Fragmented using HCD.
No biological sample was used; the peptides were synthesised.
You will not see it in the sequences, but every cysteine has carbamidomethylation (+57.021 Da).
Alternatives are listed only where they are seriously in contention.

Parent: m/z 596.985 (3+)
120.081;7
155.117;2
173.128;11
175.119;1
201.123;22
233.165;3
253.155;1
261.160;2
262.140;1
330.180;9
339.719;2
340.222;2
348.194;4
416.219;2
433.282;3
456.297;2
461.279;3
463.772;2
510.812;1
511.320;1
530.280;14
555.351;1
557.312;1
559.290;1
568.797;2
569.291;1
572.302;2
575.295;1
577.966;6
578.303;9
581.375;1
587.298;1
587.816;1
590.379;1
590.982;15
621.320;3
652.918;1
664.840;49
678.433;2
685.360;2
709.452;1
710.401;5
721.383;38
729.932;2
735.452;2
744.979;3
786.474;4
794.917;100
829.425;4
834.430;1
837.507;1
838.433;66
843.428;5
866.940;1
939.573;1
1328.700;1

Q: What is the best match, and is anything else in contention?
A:
1. LSFISEGEIKYFIDK 99%

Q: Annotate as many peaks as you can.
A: 120.08 = imm(F), 173.13 = a2+, 201.12 = b2+, 233.17 = internal FI-CO, 261.16 = internal FI, 262.14 = y2+, 330.18 = b3-H2O+, 348.19 = b3+, 433.28 = a4+, 461.28 = b4+, 463.77 = y7++, 530.28 = y13+++, 559.29 = y14+++, 590.98 = prec-H2O+++, 621.32 = y10++, 664.84 = y11++, 685.36 = y5+, 721.38 = y12++, 794.92 = y13++, 829.43 = y14-H2O++, 838.43 = y14++